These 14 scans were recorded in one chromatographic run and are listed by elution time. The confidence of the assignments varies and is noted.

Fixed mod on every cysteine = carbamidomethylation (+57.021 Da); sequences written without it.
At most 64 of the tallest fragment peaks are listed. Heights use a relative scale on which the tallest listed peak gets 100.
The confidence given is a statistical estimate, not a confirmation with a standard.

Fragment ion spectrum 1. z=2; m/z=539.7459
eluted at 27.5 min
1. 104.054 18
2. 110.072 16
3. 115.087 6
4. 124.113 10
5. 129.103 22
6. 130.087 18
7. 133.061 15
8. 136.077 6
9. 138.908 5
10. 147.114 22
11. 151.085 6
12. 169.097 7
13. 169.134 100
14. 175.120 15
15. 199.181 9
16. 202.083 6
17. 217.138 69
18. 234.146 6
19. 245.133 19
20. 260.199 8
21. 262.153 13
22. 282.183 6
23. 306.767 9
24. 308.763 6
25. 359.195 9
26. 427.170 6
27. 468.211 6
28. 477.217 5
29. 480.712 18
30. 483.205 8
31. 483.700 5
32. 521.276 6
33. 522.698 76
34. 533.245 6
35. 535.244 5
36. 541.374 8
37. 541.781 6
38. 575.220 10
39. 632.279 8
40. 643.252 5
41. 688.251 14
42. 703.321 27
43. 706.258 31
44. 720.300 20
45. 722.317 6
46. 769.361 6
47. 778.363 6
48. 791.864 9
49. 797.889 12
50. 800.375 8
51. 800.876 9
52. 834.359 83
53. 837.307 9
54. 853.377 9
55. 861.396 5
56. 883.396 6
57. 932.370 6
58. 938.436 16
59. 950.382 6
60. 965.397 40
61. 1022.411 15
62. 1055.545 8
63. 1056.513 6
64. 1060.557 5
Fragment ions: no assignments
First choice: no peptide assigned

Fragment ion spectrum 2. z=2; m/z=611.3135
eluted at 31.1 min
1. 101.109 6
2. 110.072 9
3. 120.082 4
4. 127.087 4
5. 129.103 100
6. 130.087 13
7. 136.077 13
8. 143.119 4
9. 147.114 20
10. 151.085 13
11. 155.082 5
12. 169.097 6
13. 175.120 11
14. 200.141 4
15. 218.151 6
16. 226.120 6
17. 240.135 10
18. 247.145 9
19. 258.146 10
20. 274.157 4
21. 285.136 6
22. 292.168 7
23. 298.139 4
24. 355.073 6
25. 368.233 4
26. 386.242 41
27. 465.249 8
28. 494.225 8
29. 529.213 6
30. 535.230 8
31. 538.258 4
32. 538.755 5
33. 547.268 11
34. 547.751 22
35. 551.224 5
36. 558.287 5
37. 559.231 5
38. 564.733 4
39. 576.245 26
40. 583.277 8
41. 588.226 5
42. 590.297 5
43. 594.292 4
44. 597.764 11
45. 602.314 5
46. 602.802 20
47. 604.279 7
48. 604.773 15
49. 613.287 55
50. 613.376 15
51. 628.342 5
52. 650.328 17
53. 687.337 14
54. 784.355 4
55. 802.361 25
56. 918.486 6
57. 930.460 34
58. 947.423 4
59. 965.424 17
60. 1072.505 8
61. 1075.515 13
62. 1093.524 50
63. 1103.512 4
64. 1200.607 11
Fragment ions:
129.10: y1-H2O+
1093.52: y8+
930.46: y7+
802.36: y6+
602.80: precursor-NH3++
147.11: y1+
687.34: y5+
130.09: y1-NH3+
136.08: immonium Y
1075.52: b8+
547.27: y8++
292.17: b2+
101.11: a1+
602.31: precursor-H2O++
538.76: y8-NH3++
558.29: y4+
538.26: b8++
120.08: immonium F
784.36: y6-H2O+
274.16: b2-H2O+
298.14: y2+
First choice: KYKDEFIEK plus a sodium ion in place of a proton (+21.982 Da), site not determined
Match confidence: very likely, 90%
Also possible: none found

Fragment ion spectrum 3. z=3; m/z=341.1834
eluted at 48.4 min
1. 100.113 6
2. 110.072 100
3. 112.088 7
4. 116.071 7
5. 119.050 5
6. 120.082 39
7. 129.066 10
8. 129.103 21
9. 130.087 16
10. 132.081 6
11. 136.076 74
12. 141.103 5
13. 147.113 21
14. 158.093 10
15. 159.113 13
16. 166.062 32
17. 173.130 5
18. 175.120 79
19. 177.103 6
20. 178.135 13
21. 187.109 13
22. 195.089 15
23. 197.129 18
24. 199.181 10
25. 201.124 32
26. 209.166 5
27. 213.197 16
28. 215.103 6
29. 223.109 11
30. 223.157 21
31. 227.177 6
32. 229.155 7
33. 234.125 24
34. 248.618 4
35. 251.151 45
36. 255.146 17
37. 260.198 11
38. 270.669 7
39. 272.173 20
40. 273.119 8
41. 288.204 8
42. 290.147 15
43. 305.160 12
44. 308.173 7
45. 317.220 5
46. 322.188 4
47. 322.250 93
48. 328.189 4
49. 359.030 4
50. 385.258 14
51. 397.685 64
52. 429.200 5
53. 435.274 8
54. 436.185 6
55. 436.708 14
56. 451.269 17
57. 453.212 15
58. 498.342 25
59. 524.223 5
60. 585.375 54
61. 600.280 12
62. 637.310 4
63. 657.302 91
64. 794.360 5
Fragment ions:
110.07: immonium H
657.30: y5+
175.12: y1+
136.08: immonium Y
397.69: y6++
251.15: internal LH
120.08: immonium F
223.16: internal LH-CO
453.21: y3+
195.09: internal HG
290.15: y2+
600.28: y4+
158.09: y1-NH3+
199.18: a2+
273.12: y2-NH3+
112.09: immonium R-NH3
308.17: internal LHG
436.19: y3-NH3+
227.18: b2+
794.36: y6+
209.17: b2-H2O+
First choice: ILHGFYDR via the M+1 peak
Match confidence: near certain, 99%
Also possible: none found

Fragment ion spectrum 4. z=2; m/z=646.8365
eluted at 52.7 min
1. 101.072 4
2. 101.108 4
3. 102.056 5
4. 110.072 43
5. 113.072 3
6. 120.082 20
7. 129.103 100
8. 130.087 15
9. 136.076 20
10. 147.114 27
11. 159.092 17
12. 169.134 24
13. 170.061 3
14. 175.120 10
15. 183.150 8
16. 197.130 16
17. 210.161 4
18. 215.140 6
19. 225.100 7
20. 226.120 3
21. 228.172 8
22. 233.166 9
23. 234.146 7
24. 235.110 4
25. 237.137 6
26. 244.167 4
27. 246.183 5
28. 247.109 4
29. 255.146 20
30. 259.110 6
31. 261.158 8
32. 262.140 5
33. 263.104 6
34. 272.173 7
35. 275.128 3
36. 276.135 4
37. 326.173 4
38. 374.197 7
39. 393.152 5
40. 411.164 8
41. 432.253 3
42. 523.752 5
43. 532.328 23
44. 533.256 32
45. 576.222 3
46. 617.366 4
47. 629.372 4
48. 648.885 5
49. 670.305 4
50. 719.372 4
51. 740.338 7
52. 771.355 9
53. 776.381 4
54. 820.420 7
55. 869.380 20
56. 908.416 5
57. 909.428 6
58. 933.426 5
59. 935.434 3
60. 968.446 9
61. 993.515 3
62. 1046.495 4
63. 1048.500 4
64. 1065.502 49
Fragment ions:
129.10: y1-H2O+
110.07: immonium H
147.11: y1+
136.08: immonium Y
120.08: immonium F
130.09: y1-NH3+
233.17: a2+
261.16: b2+
228.17: y2-H2O+
523.75: b8++
246.18: y2+
933.43: b7+
102.06: immonium E
101.11: immonium K
1046.50: b8+
First choice: FINHEYEIVK via the M+1 peak
Match confidence: long shot, 25%
Also possible: none of these (likely, 75%)

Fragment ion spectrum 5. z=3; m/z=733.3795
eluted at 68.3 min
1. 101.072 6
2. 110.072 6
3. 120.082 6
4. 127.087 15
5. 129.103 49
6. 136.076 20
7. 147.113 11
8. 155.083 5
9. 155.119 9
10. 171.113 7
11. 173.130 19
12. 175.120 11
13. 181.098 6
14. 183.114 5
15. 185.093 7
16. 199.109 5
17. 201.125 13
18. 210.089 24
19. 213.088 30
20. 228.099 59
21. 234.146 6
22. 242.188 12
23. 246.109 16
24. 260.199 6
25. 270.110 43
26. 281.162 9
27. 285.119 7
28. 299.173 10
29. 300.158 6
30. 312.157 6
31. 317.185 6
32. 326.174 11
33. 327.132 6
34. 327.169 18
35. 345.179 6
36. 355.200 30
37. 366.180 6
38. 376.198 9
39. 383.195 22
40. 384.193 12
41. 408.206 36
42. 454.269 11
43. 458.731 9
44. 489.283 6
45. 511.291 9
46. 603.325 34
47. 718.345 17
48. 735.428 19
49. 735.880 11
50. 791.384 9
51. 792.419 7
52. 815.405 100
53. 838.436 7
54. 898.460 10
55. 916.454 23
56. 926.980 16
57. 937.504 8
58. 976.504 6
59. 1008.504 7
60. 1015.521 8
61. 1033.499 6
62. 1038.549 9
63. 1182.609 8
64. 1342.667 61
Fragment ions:
815.41: y7+
1342.67: y12+
228.10: b3-H2O+
270.11: internal GPD
408.21: y7++
603.33: y5+
355.20: internal TVGP
213.09: internal PD
916.45: y8+
383.20: internal GPDL
173.13: internal TV-CO
327.17: b4-H2O+
718.35: y6+
926.98: y17++
246.11: b3+
127.09: internal GP-CO
201.13: internal TV
242.19: internal LK
384.19: b5-H2O+
326.17: internal PDL
175.12: y1+
735.88: y13++
454.27: internal PDLK
898.46: y16++
458.73: y8++
376.20: y3+
1015.52: y9+
1182.61: b12+
171.11: internal PT-CO
792.42: y14++
185.09: internal PD-CO
838.44: b9-NH3+
489.28: y4+
327.13: internal PDN
345.18: b4+
976.50: y18++
181.10: internal PT-H2O
317.19: a4+
155.08: internal GP
183.11: internal TV-H2O
199.11: internal PT
First choice: GSTVGPDLKPTEVTPDNINSR via the M+1 peak
Match confidence: near certain, 99%
Also possible: none found

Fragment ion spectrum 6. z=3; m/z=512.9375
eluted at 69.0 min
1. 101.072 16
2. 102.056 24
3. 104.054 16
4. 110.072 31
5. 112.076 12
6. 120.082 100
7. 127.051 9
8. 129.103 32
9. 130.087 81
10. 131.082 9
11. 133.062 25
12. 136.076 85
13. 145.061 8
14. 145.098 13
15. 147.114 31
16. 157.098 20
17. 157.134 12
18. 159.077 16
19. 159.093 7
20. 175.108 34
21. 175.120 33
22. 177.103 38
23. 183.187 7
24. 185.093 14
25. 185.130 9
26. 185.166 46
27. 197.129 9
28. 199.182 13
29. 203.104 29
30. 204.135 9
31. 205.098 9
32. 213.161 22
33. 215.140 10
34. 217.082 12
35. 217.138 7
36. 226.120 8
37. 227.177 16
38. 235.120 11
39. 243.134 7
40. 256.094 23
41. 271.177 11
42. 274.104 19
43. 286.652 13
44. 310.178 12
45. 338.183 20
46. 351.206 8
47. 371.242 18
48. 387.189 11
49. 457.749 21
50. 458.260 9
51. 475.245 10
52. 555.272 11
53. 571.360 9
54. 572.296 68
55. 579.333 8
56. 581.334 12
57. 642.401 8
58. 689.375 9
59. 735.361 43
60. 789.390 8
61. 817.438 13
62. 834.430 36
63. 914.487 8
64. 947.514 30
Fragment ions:
136.08: immonium Y
572.30: y4+
735.36: y5+
834.43: y6+
175.11: a2+
175.12: y1+
110.07: immonium H
947.51: y7+
203.10: b2+
102.06: immonium E
256.09: internal GSE-H2O
338.18: y2+
274.10: internal GSE
185.09: b2-H2O+
286.65: y4++
387.19: internal GSEI
555.27: y4-NH3+
475.25: y3+
First choice: TTGSEILVYPHYR via the M+1 peak
Match confidence: near certain, 99%
Also possible: none found

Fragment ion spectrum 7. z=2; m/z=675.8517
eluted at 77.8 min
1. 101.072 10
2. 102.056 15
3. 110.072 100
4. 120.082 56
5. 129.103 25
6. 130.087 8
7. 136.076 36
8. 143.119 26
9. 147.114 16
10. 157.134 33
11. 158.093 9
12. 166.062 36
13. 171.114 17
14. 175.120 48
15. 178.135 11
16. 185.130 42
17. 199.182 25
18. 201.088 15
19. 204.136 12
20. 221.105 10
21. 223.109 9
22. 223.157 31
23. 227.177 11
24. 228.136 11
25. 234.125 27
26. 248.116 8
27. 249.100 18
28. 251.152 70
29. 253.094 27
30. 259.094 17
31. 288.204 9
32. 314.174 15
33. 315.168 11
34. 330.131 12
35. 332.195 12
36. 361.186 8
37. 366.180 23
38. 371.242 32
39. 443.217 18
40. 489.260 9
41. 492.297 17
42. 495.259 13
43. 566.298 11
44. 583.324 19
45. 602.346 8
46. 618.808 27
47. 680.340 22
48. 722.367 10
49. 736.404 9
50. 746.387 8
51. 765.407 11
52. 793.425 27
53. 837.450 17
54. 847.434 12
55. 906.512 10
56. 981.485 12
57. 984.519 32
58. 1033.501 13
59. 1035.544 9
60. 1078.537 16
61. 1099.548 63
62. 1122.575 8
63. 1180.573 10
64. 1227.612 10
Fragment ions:
110.07: immonium H
251.15: b2+
1099.55: y9+
120.08: immonium F
175.12: y1+
136.08: immonium Y
984.52: y8+
223.16: a2+
618.81: y10++
253.09: internal HD
366.18: b3+
837.45: y7+
102.06: immonium E
495.26: b8++
736.40: y6+
158.09: y1-NH3+
361.19: y3+
First choice: LHDFTYLVGER via the M+1 peak
Match confidence: near certain, 99%
Also possible: none found

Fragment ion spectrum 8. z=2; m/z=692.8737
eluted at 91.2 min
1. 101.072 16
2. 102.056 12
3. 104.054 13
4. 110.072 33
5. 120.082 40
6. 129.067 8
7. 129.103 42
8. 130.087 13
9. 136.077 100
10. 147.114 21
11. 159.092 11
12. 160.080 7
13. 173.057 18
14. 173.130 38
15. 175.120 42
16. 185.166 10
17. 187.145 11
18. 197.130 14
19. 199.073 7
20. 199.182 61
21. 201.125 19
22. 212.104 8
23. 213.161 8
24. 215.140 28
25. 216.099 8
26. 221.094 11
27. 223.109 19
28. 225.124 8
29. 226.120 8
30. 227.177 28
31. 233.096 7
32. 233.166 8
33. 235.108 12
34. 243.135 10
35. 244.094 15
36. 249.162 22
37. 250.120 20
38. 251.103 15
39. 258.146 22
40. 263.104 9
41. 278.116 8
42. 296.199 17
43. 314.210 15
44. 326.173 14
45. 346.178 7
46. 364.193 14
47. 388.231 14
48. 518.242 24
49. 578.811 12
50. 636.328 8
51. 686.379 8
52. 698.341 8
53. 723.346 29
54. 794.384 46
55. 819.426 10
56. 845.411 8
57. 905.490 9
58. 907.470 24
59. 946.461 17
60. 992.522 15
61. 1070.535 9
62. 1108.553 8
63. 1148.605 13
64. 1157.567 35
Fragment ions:
136.08: immonium Y
199.18: a2+
794.38: y7+
175.12: y1+
1157.57: y10+
723.35: y6+
227.18: b2+
907.47: y8+
296.20: b3-H2O+
314.21: b3+
388.23: y3+
1070.54: y9+
First choice: LISYLAGYDNVR via the M+1 peak
Match confidence: near certain, 99%
Also possible: none found

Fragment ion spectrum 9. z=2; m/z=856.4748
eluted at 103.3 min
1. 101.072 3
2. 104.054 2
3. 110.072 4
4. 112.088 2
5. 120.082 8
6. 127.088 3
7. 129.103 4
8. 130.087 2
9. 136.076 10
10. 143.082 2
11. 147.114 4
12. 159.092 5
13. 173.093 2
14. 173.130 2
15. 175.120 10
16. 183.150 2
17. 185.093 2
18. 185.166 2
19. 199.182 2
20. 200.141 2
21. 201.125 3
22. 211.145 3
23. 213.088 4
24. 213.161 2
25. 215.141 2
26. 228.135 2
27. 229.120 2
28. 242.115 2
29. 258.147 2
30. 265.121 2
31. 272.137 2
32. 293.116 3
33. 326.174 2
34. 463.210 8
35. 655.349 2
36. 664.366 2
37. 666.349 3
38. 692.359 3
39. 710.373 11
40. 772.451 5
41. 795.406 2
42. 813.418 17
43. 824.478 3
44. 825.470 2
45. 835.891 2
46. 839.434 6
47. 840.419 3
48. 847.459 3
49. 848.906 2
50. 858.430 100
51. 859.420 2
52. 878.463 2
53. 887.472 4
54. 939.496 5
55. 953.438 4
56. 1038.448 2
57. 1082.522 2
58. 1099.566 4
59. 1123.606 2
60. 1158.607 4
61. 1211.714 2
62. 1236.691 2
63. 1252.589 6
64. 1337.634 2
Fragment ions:
175.12: y1+
772.45: y6+
939.50: b9+
159.09: immonium W
1099.57: y9+
887.47: y7+
824.48: b8+
847.46: precursor-NH3++
272.14: y2-NH3+
1236.69: b12+
1123.61: b11+
112.09: immonium R-NH3
143.08: b2+
1082.52: y9-NH3+
First choice: AALSIRPDDAILWNR via the M+1 peak
Match confidence: near certain, 99%
Also possible: none found

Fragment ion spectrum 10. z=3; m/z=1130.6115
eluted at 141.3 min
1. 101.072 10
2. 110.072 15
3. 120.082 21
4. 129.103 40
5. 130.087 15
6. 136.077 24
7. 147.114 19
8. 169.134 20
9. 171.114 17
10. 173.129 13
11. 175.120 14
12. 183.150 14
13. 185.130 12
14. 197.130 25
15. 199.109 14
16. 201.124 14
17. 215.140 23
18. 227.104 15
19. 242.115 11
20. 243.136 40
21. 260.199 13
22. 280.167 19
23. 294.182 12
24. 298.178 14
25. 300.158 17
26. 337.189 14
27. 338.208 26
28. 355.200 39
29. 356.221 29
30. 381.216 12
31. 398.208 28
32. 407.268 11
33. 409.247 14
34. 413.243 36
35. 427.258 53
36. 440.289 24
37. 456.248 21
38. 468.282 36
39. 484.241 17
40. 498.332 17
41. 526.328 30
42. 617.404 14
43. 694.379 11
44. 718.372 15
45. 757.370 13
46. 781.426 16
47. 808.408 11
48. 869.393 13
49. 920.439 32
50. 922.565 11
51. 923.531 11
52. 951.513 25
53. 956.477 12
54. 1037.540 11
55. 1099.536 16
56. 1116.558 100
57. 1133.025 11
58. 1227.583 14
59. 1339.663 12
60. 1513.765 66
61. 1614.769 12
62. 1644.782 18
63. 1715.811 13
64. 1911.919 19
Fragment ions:
1116.56: y10+
1513.77: y14+
427.26: b4+
243.14: b2+
129.10: y1-H2O+
355.20: internal PGSL
468.28: internal PGSLI
920.44: y8+
526.33: b5+
356.22: b3+
398.21: internal PTAQ
338.21: b3-H2O+
197.13: internal VP
215.14: a2+
169.13: internal VP-CO
147.11: y1+
280.17: internal PVT-H2O
171.11: internal AV
484.24: internal PESGL
300.16: internal TTP
498.33: a5+
1099.54: y10-NH3+
130.09: y1-NH3+
718.37: y6+
227.10: internal PE
298.18: internal PVT
409.25: b4-H2O+
201.12: internal SL
199.11: internal TP
1227.58: y11-NH3+
173.13: internal SL-CO
260.20: y2+
185.13: internal IA
242.12: internal PGS
101.07: immonium Q
First choice: ELIAVPGSLIPESGLPVTTPTAQPVSDNQDTLK via the M+2 peak
Match confidence: very likely, 90%
Also possible: none found

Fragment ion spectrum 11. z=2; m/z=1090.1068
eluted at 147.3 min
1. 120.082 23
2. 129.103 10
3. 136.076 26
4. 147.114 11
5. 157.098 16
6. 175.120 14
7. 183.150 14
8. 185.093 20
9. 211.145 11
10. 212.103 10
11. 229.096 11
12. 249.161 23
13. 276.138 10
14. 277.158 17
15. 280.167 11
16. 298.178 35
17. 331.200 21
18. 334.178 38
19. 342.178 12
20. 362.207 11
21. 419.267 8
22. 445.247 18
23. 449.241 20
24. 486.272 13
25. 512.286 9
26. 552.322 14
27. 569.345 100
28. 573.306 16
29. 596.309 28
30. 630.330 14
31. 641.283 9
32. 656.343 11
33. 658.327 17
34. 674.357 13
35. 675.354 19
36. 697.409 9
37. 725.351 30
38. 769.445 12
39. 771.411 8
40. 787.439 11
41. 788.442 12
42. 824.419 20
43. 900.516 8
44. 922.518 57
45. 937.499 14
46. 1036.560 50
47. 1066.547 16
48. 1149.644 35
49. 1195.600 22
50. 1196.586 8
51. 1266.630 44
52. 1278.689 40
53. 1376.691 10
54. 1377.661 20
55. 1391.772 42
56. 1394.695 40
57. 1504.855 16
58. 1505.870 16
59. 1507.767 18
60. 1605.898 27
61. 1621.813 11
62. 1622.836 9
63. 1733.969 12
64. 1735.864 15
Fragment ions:
569.35: y5+
922.52: y8+
1036.56: y9+
1391.77: y12+
1278.69: y11+
1149.64: y10+
298.18: b3+
1605.90: y14+
120.08: immonium F
185.09: b2+
675.35: b6+ M+1
445.25: b4+
1505.87: y13+ M+1
1504.86: y13+
157.10: a2+
573.31: b5+
552.32: y5-NH3+
175.12: y1+
183.15: internal PI-CO
486.27: internal PIFQ
674.36: b6+
1733.97: y15+
788.44: b7+ M+1
787.44: b7+
280.17: b3-H2O+
656.34: b6-H2O+
211.15: internal PI
212.10: internal NP
276.14: internal FQ
697.41: y6+
900.52: b8+
First choice: SPIFQTLLEINPQQPPSLR via the M+1 peak
Match confidence: near certain, 99%
Also possible: none found

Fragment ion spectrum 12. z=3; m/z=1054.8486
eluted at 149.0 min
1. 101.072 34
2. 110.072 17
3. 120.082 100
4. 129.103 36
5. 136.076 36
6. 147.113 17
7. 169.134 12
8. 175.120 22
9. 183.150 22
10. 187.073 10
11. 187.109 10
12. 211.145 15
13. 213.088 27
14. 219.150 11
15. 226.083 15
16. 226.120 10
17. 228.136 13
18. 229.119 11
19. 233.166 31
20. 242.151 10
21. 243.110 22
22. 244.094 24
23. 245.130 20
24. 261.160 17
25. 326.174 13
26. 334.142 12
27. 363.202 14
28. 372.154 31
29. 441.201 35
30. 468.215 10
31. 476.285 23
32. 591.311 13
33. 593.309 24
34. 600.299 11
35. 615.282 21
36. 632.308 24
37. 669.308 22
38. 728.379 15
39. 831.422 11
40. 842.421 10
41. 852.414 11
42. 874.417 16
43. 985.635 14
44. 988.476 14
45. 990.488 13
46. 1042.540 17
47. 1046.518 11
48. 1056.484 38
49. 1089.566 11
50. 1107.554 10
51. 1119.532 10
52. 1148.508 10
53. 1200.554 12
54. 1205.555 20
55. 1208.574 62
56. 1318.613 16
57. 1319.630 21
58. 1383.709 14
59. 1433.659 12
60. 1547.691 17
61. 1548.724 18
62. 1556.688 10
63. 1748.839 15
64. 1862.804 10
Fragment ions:
120.08: immonium F
1208.57: y21++
441.20: internal PDID
101.07: immonium Q
233.17: a2+
372.15: internal QNE
632.31: b5+
476.29: y4+
669.31: internal PDIDLD
175.12: y1+
615.28: b5-NH3+
1205.56: y10+
1547.69: y13+
261.16: b2+
110.07: immonium H
874.42: y15++
728.38: y6+
988.48: y17++
363.20: y3+
326.17: internal IPD
591.31: y5+
1433.66: y12+
842.42: y7+
First choice: FIQNEIPDIDLDSINDLSEFNHDISTR via the M+2 peak
Match confidence: near certain, 99%
Also possible: none found

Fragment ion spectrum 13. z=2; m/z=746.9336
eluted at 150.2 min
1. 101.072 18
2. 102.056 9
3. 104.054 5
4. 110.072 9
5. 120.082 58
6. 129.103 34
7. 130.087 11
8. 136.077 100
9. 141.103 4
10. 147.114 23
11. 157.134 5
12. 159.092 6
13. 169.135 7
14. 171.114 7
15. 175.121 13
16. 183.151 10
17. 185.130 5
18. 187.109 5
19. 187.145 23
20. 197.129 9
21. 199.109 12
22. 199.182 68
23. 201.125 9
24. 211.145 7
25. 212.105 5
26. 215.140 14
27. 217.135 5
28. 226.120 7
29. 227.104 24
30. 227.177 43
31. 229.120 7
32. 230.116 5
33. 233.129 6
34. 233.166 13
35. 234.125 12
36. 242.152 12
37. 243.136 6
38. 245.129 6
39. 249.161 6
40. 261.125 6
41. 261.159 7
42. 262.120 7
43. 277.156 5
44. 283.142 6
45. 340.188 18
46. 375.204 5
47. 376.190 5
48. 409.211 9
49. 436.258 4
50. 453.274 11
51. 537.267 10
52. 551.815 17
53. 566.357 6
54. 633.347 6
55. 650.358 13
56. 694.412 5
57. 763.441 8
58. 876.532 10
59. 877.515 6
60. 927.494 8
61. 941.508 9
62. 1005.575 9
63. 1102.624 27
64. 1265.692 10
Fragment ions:
136.08: immonium Y
199.18: a2+
120.08: immonium F
227.18: b2+
129.10: y1-H2O+
1102.62: y9+
227.10: internal PE
147.11: y1+
101.07: immonium Q
340.19: internal PEL
551.82: y9++
215.14: internal EL-CO
650.36: y5+
199.11: internal PE-CO
242.15: internal LQ
130.09: y1-NH3+
453.27: internal PELL
1265.69: y10+
537.27: y4+
876.53: y7+
1005.58: y8+
409.21: y3+
102.06: immonium E
763.44: y6+
243.14: internal EL
249.16: internal IY-CO
261.13: internal YP
566.36: internal PELLL
233.13: internal YP-CO
633.35: y10++
277.16: internal IY
First choice: IIYPELLLQFDK via the M+1 peak
Match confidence: near certain, 99%
Also possible: none found

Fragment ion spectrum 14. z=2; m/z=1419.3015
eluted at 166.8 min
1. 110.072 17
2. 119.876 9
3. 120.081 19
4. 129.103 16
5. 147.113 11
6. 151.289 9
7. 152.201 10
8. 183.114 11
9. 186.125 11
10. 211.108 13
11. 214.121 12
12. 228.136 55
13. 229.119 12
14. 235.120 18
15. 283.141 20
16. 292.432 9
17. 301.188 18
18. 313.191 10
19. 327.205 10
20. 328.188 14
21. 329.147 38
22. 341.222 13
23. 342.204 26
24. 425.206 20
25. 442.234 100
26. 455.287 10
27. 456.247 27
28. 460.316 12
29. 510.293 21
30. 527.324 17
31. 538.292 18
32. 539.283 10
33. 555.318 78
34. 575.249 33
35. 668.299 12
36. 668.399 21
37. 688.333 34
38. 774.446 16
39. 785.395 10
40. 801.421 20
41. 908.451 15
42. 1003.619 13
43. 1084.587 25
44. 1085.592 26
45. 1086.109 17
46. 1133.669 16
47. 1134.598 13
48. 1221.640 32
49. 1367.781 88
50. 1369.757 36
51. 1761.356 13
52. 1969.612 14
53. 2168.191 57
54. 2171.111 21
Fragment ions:
442.23: b4+
1367.78: y12+
555.32: b5+
2168.19: y19+
228.14: b2+
329.15: internal NVD
688.33: internal PANYEL
575.25: internal PANYE
342.20: internal DLI
1084.59: y19++
668.40: b6+
425.21: b4-NH3+
283.14: internal PAN
120.08: immonium F
235.12: internal PH
538.29: b5-NH3+
527.32: a5+
110.07: immonium H
774.45: y7+
1133.67: y10+
129.10: y1-H2O+
328.19: internal VDL
211.11: b2-NH3+
214.12: internal NV
460.32: y4+
229.12: internal DL
147.11: y1+
186.13: internal NV-CO
327.21: b3+
313.19: internal IAQ
First choice: INVDLIPANYELIPHVFIAQDSLIK via the M+2 peak
Match confidence: very likely, 90%
Also possible: none found

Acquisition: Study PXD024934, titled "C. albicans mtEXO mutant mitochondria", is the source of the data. The sample derives from Candida albicans. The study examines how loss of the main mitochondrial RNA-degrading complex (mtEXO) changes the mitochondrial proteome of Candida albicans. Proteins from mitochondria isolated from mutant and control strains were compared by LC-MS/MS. Sample conditions: material: isolated mitochondria; extract: FASP trypsin digest. Cleaved with trypsin. These are HCD spectra acquired on LTQ Orbitrap Elite.